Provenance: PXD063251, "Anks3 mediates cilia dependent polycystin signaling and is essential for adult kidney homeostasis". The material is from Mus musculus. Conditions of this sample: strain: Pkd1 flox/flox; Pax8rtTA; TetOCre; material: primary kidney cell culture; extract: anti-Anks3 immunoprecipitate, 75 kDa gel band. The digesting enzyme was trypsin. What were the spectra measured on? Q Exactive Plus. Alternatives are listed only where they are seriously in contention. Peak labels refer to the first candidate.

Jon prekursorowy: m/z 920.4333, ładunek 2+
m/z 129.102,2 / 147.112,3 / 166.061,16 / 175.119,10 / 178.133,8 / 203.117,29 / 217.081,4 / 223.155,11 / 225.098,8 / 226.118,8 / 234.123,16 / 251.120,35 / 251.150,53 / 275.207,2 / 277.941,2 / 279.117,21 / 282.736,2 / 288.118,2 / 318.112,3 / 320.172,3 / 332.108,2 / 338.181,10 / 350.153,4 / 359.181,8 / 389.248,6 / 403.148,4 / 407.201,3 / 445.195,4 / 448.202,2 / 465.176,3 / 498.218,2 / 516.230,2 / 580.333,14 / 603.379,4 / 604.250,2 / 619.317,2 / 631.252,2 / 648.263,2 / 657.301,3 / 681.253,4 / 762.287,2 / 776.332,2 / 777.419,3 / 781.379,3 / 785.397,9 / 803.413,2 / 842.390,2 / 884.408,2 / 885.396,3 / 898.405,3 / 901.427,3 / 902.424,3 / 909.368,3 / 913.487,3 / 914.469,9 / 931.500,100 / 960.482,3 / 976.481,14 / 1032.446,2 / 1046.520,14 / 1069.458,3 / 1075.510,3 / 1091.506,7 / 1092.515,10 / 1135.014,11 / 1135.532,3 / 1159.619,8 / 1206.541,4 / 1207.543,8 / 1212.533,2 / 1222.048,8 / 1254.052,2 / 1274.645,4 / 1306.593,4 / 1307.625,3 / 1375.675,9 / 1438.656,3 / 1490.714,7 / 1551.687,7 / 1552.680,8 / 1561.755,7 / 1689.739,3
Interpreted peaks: 147.112 (y1 +K), 275.207 (y2 +K), 389.248 (y3 +N), 603.379 (y5 +TL), 777.419 (y6 +C(pam)), 931.500 (y8 +PG), 1046.520 (y9 +D), 1159.619 (y10 +L), 1274.645 (y11 +D), 1375.675 (y12 +T), 1490.714 (y13 +D), 1561.755 (y14 +A), 781.379 (y14++), 279.117 (b2 +FM), 350.153 (b3 +A), 465.176 (b4 +D), 681.253 (b6 +TD), 909.368 (b8 +LD), 129.102 (y1-H2O), 913.487 (y8-H2O), 914.469 (y8-NH3), 776.332 (b7-H2O), 251.120 (a2), 217.081 (internal-DT), 288.118 (internal-ADT), 318.112 (internal-MAD), 332.108 (internal-DTD), 403.148 (internal-ADTD), 445.195 (internal-DTDL), 657.301 (internal-PGC(pam)TLN)
Suggested sequence: FMADTDLDPGC(pam)TLNKK, probable, 90%
PTMs: propionamide on C11 | Monoisotopic mass: 1838.8543 Da | Explained intensity: 44% | From protein: Threonine--tRNA ligase 1, cytoplasmic (Tars1, Q9D0R2) | Organism: Mus musculus | Residues whose order the peaks leave open: F1-M2, P9-G10, T12-L13